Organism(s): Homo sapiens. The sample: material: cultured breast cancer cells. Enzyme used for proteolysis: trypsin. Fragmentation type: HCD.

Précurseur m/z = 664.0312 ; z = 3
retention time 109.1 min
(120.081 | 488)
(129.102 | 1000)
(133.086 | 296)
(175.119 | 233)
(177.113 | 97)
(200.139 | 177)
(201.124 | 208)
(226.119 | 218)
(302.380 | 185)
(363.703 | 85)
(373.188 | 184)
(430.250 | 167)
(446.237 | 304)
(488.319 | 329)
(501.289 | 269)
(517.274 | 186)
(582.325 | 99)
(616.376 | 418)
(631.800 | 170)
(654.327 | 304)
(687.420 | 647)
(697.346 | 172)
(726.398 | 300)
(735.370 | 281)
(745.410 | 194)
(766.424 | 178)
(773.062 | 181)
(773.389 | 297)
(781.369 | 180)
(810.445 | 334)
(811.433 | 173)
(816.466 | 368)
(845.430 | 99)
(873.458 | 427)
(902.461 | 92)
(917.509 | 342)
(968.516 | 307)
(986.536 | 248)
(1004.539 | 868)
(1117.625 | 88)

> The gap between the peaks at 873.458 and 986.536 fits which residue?
Peak-to-peak difference 113.078; matches leucine or isoleucine (L/I), residue mass 113.084.

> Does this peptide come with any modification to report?
None to report.

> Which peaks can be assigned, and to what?
175.119 -> y1, 488.319 -> y4, 616.376 -> y5, 687.420 -> y6, 816.466 -> y7, 917.509 -> y8, 1004.539 -> y9, 1117.625 -> y10, 745.410 -> y13^2, 200.139 -> b2, 501.289 -> b5, 726.398 -> b7, 363.703 -> b7^2, 873.458 -> b8, 986.536 -> b9, 177.113 -> b4-NH3^2, 201.124 -> int(LS), 226.119 -> int(PQ), 373.188 -> int(PQF), 430.250 -> int(KLGM), 120.081 -> immonium F

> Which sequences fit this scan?
AKLGMPQFLSTEAQSLLR
P(correct): 99%

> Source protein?
Ribosomal protein S6 kinase alpha-1 (RPS6KA1, Q15418), residues 277 to 294.

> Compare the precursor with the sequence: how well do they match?
The m/z should be 664.0312 in theory, so the error is 0.0 ppm.

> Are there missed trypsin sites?
1 missed, following K2.

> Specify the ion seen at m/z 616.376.
The peak at m/z 616.376 is y5: the last 5 residues (QSLLR), charge 1+.